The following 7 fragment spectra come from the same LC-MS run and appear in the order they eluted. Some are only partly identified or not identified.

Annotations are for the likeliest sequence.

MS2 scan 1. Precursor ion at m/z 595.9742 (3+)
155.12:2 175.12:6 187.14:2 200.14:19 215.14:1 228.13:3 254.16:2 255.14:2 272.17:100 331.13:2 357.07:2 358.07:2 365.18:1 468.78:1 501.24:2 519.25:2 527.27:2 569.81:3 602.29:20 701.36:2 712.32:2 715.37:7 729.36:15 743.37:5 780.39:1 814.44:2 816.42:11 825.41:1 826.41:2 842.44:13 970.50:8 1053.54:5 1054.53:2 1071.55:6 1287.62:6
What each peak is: 175.12 y_1 +R | 272.17 y_2 +P | 501.24 y_4 +ND | 602.29 y_5 +T | 715.37 y_6 +I | 816.42 y_7 +T | 228.13 b_2 +NI | 729.36 b_6 | 365.18 b_6++ | 842.44 b_7 +L | 970.50 b_8 +Q | 1071.55 b_9 +T | 254.16 y_2-H2O | 255.14 y_2-NH3 | 712.32 b_6-NH3 | 825.41 b_7-NH3 | 1053.54 b_9-H2O | 1054.53 b_9-NH3 | 527.27 b_9-H2O++ | 200.14 a_2 | 701.36 a_6 | 814.44 a_7 | 187.14 TI-CO internal | 215.14 TI internal | 331.13 TND internal
Proposed sequence: NIDRTELQTITNDPR
ID confidence: 0.99
Other contenders: none
Elemental formula: C73H124N24O28
Share of listed intensity explained: 90%
Cleavages seen: 9 of 14
From protein: Collagen alpha-3(VI) chain (COL6A3, P12111)
Position in protein: 1577-1591
Precursor neutral mass: 1784.901 Da

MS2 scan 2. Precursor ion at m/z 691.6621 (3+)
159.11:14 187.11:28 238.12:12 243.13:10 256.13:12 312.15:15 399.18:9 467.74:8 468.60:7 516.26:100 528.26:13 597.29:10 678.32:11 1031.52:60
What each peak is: 1031.52 y_9 | 516.26 b_5
Proposed sequence: NAMAKTFYDSSFPTEHVK
ID confidence: 0.60
Other contenders: none
Precursor neutral mass: 2071.964 Da

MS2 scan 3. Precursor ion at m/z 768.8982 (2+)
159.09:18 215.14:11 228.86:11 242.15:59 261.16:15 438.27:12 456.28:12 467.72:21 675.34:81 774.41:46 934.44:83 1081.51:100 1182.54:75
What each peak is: 261.16 y_2 +NK | 675.34 y_7 | 774.41 y_8 +V | 934.44 y_9 +C(cam) | 467.72 y_9++ | 1081.51 y_10 +F | 1182.54 y_11 +T | 242.15 b_3 +AGI | 456.28 b_5 +LT | 438.27 b_5-H2O
Proposed sequence: AGILTFC(cam)VGASQANK
ID confidence: 0.99
Other contenders: none
Elemental formula: C66H109N19O21S
Share of listed intensity explained: 93%
Cleavages seen: 7 of 14
From protein: Collagen alpha-3(VI) chain (COL6A3, P12111)
Position in protein: 769-783
Precursor neutral mass: 1535.782 Da

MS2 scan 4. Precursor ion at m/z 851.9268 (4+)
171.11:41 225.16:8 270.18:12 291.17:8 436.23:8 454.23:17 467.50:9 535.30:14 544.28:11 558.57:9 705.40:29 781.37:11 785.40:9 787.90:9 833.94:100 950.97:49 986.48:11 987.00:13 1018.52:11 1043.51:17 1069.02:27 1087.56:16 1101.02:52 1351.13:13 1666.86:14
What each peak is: 291.17 y_3 +GSK | 454.23 y_4 +Y | 785.40 y_14++ | 1666.86 y_15 +P | 833.94 y_15++ | 950.97 y_17++ +SM(ox) | 986.48 y_18++ +A | 1043.51 y_19++ +N | 1101.02 y_20++ +D | 171.11 b_2 +VA | 270.18 b_3 +V | 705.40 b_7 | 1018.52 b_10 +PSE | 436.23 y_4-H2O | 1069.02 y_20-CH4SO++ | 1087.56 b_11-H2O | 544.28 b_11-H2O++
Proposed sequence: VAVVQHAPSESVDNASM(ox)PPVKVEFSLTDYGSK
ID confidence: 0.90
Other contenders: none
Elemental formula: C149H234N38O51S
Share of listed intensity explained: 83%
Cleavages seen: 12 of 31
From protein: Collagen alpha-3(VI) chain (COL6A3, P12111)
Position in protein: 2664-2695
Precursor neutral mass: 3403.678 Da

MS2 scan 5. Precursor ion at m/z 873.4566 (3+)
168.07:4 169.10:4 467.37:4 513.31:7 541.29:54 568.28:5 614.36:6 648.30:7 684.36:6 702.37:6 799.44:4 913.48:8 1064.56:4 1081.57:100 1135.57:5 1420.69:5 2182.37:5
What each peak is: 1081.57 b_11 | 541.29 b_11++ | 1420.69 y_12-H2O | 1064.56 b_11-NH3
Proposed sequence: GTSPNVARNAIVNC(cam)AELVTYDLIK
ID confidence: 0.60
Other contenders: none
Precursor neutral mass: 2617.348 Da

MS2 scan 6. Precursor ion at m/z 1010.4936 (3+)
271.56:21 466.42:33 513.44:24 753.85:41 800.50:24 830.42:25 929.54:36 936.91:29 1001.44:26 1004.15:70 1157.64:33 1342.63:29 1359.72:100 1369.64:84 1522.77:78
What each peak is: 800.50 y_7 | 929.54 y_8 +E | 1157.64 y_10 +EV | 1359.72 y_12 +SD | 1522.77 y_13 +Y | 830.42 y_14++ +H | 936.91 b_16++ | 1001.44 b_17++ +E
Proposed sequence: C(cam)DRNLVWNAGALHYSDEVEIIQGLTR
ID confidence: 0.90
Other contenders: none
Elemental formula: C131H205N39O42S
Share of listed intensity explained: 54%
Cleavages seen: 7 of 25
From protein: Collagen alpha-1(VI) chain (COL6A1, P12109)
Position in protein: 80-105
Precursor neutral mass: 3028.459 Da

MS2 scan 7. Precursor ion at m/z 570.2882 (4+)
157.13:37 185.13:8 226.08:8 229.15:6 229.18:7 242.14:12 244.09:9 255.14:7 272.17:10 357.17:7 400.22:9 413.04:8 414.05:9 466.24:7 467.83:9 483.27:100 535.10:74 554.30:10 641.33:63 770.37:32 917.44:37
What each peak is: 272.17 y_2 +PR | 483.27 y_4 +PN | 242.14 y_4++ | 554.30 y_5 +A | 641.33 y_6 +S | 770.37 y_7 +E | 917.44 y_8 +F | 185.13 b_2 +AL | 400.22 b_5 +GSA | 255.14 y_2-NH3 | 466.24 y_4-NH3 | 157.13 a_2 | 226.08 EN-H2O internal | 244.09 EN internal | 357.17 IEN internal
Proposed sequence: ALGSAIEYTIENVFESAPNPR
ID confidence: 0.90
Other contenders: none
Elemental formula: C101H156N26O34
Share of listed intensity explained: 76%
Cleavages seen: 8 of 20
From protein: Collagen alpha-3(VI) chain (COL6A3, P12111)
Position in protein: 2714-2734
Precursor neutral mass: 2277.124 Da

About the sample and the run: Species of origin: Homo sapiens. Sample details: strain: adipose tissue-derived mesenchymal stem cells (passage 4); material: small extracellular vesicles from culture supernatant; treatment: none (control); medium: serum-free advanced DMEM with GlutaMAX; time: 48 h conditioning; extract: ultracentrifugation-enriched small extracellular vesicles, tryptic digest. Enzymatic digestion was performed using trypsin. Source instrument: Q Exactive HF.